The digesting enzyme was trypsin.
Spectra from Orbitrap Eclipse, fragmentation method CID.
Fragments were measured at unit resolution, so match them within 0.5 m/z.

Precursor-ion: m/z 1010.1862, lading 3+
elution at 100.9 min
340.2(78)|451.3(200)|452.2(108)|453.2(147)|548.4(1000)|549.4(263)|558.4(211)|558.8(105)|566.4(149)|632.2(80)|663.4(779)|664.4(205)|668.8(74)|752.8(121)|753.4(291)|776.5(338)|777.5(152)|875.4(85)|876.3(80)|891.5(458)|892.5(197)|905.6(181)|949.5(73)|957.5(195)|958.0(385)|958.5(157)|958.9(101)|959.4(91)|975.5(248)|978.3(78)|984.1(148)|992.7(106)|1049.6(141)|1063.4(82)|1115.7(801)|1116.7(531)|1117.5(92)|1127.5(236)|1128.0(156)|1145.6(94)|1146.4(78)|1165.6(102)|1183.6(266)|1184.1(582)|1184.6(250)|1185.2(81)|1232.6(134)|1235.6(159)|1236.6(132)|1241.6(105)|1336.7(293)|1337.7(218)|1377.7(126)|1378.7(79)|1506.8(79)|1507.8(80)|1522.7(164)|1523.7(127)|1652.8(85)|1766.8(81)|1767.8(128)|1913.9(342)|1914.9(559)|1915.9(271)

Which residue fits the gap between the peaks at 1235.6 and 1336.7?
The observed gap, 101.1, agrees with the residue mass of threonine (T), 101.0.

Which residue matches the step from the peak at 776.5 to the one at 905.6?
Between the peaks lies a gap of 129.1, matching glutamate (E), for which the residue mass is 129.0.

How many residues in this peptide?
The peptide is 21 residues long.

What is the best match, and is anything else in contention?
[TMTpro]-FNPEVSADATWEDFPLEIDPK[TMTpro]
Match confidence: 99%

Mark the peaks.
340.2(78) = ?|451.3(200) = y1|452.2(108) = ?|453.2(147) = y5++|548.4(1000) = y2|549.4(263) = y2 iso1|558.4(211) = y7++|558.8(105) = ?|566.4(149) = b2|632.2(80) = y8++|663.4(779) = y3 or b3|664.4(205) = ?|668.8(74) = b10++|752.8(121) = b11-H2O++|753.4(291) = ?|776.5(338) = y4|777.5(152) = y4 iso1|875.4(85) = b13-H2O++ or b13-NH3++|876.3(80) = ?|891.5(458) = b5|892.5(197) = b5 iso1|905.6(181) = y5|949.5(73) = ?|957.5(195) = b14++|958.0(385) = ?|958.5(157) = ?|958.9(101) = ?|959.4(91) = ?|975.5(248) = ?|978.3(78) = ?|984.1(148) = ?|992.7(106) = ?|1049.6(141) = b7|1063.4(82) = ?|1115.7(801) = y7|1116.7(531) = y7 iso1|1117.5(92) = ?|1127.5(236) = b17++|1128.0(156) = ?|1145.6(94) = ?|1146.4(78) = ?|1165.6(102) = ?|1183.6(266) = y18++ or b18++|1184.1(582) = ?|1184.6(250) = ?|1185.2(81) = ?|1232.6(134) = ?|1235.6(159) = b9|1236.6(132) = b9 iso1|1241.6(105) = b19++|1336.7(293) = b10|1337.7(218) = b10 iso1|1377.7(126) = y9|1378.7(79) = y9 iso1|1506.8(79) = y10|1507.8(80) = y10 iso1|1522.7(164) = b11|1523.7(127) = b11 iso1|1652.8(85) = ?|1766.8(81) = b13|1767.8(128) = ?|1913.9(342) = b14|1914.9(559) = ?|1915.9(271) = ?

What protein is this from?
Fumarate reductase iron-sulfur subunit (KY5_4958c, A0A291QEN2), residues 32 to 52.

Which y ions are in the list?
y1, y2, y4, y5, y7, y8, y9 and y10.